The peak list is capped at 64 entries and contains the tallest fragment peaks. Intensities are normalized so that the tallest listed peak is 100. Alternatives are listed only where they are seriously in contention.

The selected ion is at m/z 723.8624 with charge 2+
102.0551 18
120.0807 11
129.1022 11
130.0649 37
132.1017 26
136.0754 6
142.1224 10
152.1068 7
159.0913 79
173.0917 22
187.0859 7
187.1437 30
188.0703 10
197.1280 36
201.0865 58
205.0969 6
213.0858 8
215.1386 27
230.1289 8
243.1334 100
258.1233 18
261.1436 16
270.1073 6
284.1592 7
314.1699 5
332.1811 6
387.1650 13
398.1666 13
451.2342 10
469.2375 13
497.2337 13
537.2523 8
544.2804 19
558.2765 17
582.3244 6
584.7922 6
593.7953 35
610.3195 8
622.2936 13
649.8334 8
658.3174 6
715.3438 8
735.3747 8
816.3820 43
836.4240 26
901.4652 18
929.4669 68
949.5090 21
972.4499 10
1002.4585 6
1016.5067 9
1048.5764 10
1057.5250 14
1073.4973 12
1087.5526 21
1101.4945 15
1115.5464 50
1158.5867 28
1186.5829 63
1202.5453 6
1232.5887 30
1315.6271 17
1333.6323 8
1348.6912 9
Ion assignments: [(132.1017, "y1"), (261.1436, "y2"), (332.1811, "y3"), (1016.5067, "y8"), (1232.5887, "y10"), (1333.6323, "y11"), (215.1386, "b2"), (816.3820, "b7"), (929.4669, "b8"), (1115.5464, "b9"), (558.2765, "b9²⁺"), (1186.5829, "b10"), (593.7953, "b10²⁺"), (1315.6271, "b11"), (658.3174, "b11²⁺"), (243.1334, "y2-H2O"), (314.1699, "y3-H2O"), (197.1280, "b2-H2O"), (284.1592, "b3-H2O"), (584.7922, "b10-H2O²⁺"), (187.1437, "a2"), (1087.5526, "a9"), (1158.5867, "a10"), (715.3438, "precursor-NH3²⁺"), (173.0917, "int(AE-CO)"), (201.0865, "int(AE)"), (230.1289, "int(WA-CO)"), (258.1233, "int(WA)"), (387.1650, "int(WAE)"), (102.0551, "imm(E)"), (159.0913, "imm(W)")]
Sequence: LTSENRDIWAEL
How sure: 0.99
Calculated monoisotopic mass: 1445.7151 Da
Precursor mass error: -3.3 ppm
Share of listed intensity explained: 69%
Backbone bonds with an ion: 8 of 11
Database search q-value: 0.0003
Protein: Carnitine O-palmitoyltransferase 2, mitochondrial (CPT2, P23786)
Protein's organism: Homo sapiens
Precursor neutral mass: 1445.710 Da

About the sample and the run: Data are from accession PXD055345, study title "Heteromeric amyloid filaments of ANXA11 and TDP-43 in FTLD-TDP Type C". The sample analysed here came from Homo sapiens. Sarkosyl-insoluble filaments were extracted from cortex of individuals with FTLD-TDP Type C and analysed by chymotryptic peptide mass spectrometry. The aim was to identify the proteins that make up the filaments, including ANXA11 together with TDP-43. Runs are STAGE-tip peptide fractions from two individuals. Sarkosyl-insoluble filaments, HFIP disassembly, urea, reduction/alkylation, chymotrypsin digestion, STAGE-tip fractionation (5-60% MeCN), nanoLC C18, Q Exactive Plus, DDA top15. Sample details: material: prefrontal cortex, sarkosyl-insoluble filament extract; clinical group: FTLD-TDP type C; extract: sarkosyl-insoluble, chymotrypsin digest; fraction: 2. The proteins underwent chymotrypsin digestion. MS/MS on Q Exactive Plus, fragmentation by HCD.